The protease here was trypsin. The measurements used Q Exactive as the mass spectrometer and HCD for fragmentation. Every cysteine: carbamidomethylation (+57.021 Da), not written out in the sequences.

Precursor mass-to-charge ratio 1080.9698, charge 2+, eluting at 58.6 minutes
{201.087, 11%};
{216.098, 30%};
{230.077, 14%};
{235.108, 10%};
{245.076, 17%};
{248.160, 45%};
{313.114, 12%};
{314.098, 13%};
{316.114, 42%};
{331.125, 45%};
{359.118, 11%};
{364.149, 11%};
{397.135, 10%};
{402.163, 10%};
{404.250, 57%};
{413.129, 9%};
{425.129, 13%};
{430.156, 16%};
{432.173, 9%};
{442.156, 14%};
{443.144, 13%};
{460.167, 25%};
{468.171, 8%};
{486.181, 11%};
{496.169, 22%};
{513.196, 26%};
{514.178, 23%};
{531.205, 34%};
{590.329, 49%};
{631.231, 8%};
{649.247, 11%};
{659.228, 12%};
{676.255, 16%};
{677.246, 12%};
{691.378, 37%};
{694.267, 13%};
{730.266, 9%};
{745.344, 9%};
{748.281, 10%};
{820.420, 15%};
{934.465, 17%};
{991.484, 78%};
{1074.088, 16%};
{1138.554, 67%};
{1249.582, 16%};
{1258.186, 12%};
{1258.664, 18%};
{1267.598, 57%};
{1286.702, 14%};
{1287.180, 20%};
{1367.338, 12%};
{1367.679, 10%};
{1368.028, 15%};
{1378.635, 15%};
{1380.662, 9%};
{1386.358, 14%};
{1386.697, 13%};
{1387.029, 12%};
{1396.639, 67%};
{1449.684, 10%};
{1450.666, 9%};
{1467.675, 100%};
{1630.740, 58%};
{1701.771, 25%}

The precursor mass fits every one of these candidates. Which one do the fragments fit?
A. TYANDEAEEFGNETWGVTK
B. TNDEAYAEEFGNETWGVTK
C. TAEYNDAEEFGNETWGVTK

Candidate B: TNDEAYAEEFGNETWGVTK.

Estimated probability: 99%
Marked peaks:
int EA	201.09
b2+	216.10
int ND	230.08
int AY	235.11
int DE	245.08
y2+	248.16
b3-H2O+	313.11
b3-NH3+	314.10
int DEA	316.11
b3+	331.13
int NDE	359.12
int EAY	364.15
int GNET	402.16
y4+	404.25
int NDEA	430.16
a4+	432.17
b4-H2O+	442.16
b4-NH3+	443.14
b4+	460.17
b5-H2O+	513.20
b5-NH3+	514.18
b5+	531.21
y5+	590.33
b6-H2O+	676.26
b6-NH3+	677.25
y6+	691.38
b6+	694.27
b7-NH3+	748.28
y7+	820.42
y8+	934.47
y9+	991.48
y10+	1138.55
y11-H2O+	1249.58
y11+	1267.60
y12-H2O+	1378.64
y12+	1396.64
y13+	1467.68
y14+	1630.74
y15+	1701.77